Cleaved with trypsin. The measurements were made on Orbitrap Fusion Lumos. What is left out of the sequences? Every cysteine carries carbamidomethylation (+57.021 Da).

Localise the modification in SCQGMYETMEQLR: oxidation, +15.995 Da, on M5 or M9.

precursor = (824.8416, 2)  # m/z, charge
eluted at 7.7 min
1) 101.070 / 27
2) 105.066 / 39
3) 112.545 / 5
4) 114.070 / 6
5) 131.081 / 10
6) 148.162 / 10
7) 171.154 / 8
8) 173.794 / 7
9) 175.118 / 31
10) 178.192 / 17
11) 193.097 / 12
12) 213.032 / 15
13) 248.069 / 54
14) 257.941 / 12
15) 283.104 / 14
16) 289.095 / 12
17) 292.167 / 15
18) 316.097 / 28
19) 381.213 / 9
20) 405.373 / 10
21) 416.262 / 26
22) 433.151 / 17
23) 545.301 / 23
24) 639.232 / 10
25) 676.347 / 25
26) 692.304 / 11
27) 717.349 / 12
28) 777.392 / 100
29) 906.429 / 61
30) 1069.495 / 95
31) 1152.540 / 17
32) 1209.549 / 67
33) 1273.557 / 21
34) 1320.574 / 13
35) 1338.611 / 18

The site that agrees with y6 at 777.392, y7 at 906.429 and y8 at 1069.495 is M5 and not M9. M5 is the modified position, so the peptide reads SCQGM(+15.99)YETMEQLR.

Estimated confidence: near certain
Peak assignments:
y1 +R	175.118
y3 +QL	416.262
y4 +E	545.301
y5 +M	676.347
y6 +T	777.392
y7 +E	906.429
y8 +Y	1069.495
y10 +GM(+15.99)	1273.557
b2 +SC	248.069
b4 +QG	433.151
y9-64	1152.540
y10-64	1209.549
y11-18^2	692.304
int. CQ	289.095
Imm-Q	101.070